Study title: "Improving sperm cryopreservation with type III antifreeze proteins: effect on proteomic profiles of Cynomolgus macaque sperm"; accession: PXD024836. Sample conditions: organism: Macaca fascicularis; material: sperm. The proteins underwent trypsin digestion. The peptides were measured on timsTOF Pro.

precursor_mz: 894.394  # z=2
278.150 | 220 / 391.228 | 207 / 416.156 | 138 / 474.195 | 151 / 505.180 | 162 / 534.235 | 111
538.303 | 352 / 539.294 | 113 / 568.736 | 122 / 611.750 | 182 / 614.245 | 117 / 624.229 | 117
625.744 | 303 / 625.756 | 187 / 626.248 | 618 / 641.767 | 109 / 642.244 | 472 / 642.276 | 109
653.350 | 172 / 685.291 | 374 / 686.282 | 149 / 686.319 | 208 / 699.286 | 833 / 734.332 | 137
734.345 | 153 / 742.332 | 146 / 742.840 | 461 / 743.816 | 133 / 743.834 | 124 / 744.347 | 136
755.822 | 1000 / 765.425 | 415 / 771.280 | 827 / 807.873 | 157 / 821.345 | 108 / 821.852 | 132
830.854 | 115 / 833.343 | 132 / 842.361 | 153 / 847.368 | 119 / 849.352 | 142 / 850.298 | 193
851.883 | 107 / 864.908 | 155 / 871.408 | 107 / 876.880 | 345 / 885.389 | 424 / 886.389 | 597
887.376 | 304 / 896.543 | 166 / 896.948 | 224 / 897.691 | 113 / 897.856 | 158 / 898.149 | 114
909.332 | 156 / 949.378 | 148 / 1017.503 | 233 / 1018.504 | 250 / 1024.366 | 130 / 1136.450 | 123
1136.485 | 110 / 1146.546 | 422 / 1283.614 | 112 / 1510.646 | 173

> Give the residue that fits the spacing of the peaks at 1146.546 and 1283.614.
Difference 137.068, in line with histidine (H) (residue mass 137.059).

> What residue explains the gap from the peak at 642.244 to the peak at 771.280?
With a residue mass of 129.043, glutamate (E) matches the gap of 129.036.

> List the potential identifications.
SSEGGSHEHDINFLMK
Confidence: 99%

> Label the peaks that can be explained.
278.150 = y2 | 391.228 = y3 | 505.180 = b6 | 538.303 = y4 | 568.736 = b11++ | 614.245 = a7 | 624.229 = b7-H2O | 625.756 = b12++ | 642.244 = b7 | 699.286 = b13++ | 734.332 = y13-NH3++ | 742.840 = y13++ | 755.822 = b14++ | 765.425 = y6 | 771.280 = b8 | 821.345 = b15++ | 821.852 = b15++ 13C | 842.361 = y15-NH3++ | 885.389 = precursor-H2O++ | 1017.503 = y8 | 1018.504 = y8 13C | 1136.450 = b11 | 1146.546 = y9 | 1283.614 = y10 | 1510.646 = b14

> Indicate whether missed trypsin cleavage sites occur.
Zero.